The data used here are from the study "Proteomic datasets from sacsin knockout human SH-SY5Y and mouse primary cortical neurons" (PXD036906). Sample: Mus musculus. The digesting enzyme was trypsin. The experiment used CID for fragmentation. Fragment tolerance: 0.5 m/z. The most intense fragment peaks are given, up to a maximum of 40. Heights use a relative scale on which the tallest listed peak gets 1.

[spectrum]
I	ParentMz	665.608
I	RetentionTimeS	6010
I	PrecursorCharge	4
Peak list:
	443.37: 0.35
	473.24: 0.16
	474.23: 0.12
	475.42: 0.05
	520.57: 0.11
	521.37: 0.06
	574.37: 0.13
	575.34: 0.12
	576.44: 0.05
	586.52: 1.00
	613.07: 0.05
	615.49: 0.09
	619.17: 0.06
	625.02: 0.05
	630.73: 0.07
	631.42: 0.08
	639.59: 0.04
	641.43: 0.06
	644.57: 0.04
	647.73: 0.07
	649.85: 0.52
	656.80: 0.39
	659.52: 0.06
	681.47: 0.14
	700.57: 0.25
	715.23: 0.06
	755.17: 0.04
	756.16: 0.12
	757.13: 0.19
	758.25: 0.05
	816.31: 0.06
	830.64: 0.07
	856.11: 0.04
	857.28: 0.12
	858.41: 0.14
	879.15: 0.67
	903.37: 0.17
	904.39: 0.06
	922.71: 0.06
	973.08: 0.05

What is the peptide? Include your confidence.
(+229.16)-ENLETSPFITPGK(+229.16)PWEEAR (confidence 0.99)

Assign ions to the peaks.
649.85 y9²⁺
700.57 y10²⁺
757.13 y11²⁺
830.64 y12²⁺
879.15 y13²⁺
922.71 y14²⁺
615.49 y14³⁺
973.08 y15²⁺
473.24 b2
715.23 b4
816.31 b5
903.37 b6
574.37 b8²⁺
681.47 b10²⁺
586.52 y13³⁺ or b3
904.39 b6 M+1

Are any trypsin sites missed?
No, none.

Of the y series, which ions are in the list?
y9, y10, y11, y12, y13, y14 and y15.